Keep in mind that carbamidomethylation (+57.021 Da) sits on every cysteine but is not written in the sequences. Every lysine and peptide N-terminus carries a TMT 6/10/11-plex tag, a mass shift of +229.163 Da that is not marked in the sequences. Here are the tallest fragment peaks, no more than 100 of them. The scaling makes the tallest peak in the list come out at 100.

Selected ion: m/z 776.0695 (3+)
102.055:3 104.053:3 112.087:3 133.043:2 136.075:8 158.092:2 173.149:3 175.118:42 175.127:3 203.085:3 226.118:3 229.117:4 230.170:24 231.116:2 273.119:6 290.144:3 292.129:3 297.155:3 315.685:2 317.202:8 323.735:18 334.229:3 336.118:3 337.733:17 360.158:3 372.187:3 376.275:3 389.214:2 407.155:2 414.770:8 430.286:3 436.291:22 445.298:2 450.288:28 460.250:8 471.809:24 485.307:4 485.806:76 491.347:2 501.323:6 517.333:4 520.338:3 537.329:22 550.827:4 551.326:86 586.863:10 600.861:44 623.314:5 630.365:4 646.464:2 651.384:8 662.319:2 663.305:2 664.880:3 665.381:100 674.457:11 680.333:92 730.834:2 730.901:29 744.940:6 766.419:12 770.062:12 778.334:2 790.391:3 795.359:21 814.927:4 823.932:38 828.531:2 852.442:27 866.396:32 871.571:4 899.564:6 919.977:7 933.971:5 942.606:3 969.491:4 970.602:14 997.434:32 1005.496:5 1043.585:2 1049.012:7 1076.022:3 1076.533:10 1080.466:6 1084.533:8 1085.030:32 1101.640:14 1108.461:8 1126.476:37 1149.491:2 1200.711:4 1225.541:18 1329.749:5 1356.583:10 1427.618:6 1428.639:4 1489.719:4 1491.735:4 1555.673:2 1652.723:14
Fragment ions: 175.12 = y1, 290.14 = y2, 389.21 = y3, 460.25 = y4, 623.31 = y5, 680.33 = y6, 795.36 = y7, 866.40 = y8, 997.43 = y9, 1126.48 = y10, 1225.54 = y11, 1356.58 = y12, 1427.62 = y13, 1555.67 = y15, 778.33 = y15²⁺, 1652.72 = y16, 1005.50 = y17²⁺, 317.20 = b1, 674.46 = b2, 337.73 = b2²⁺, 828.53 = b4, 414.77 = b4²⁺, 899.56 = b5, 450.29 = b5²⁺, 970.60 = b6, 485.81 = b6²⁺, 1101.64 = b7, 551.33 = b7²⁺, 1200.71 = b8, 600.86 = b8²⁺, 1329.75 = b9, 665.38 = b9²⁺, 730.90 = b10²⁺, 766.42 = b11²⁺, 823.93 = b12²⁺, 852.44 = b13²⁺, 933.97 = b14²⁺, 969.49 = b15²⁺, 1076.53 = b17²⁺, 158.09 = y1-NH3, 273.12 = y2-NH3, 372.19 = y3-NH3, 662.32 = y6-H2O, 663.31 = y6-NH3, 1108.46 = y10-H2O, 814.93 = b12-H2O²⁺, 646.46 = a2, 871.57 = a5, 942.61 = a6, 770.06 = parent-H2O³⁺, 203.09 = int. AM, 226.12 = int. PGA, 229.12 = int. VE, 231.12 = int. MV, 292.13 = int. GYA, 297.16 = int. PGAA, 336.12 = int. DGY, 360.16 = int. MVE, 407.16 = int. ADGY, 102.06 = imm(E), 104.05 = imm(M), 112.09 = imm(R-NH3), 136.08 = imm(Y), 230.17 = cleaved tag
Rank 1: SKPGAAMVEMADGYAVDR (99%)
Theoretical neutral mass: 2325.1863 Da | Backbone bonds with an ion: 17 of 17 | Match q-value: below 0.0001 | From protein: RRM domain-containing protein (HNRNPL, A0ABI8AAC1) | Order not fixed by the main ion series: none

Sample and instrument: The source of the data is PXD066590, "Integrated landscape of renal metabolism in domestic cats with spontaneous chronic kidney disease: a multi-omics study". Origin (species): Felis catus. Sample details: material: kidney cortex. The digestion used trypsin. Instrument | Orbitrap Fusion Lumos.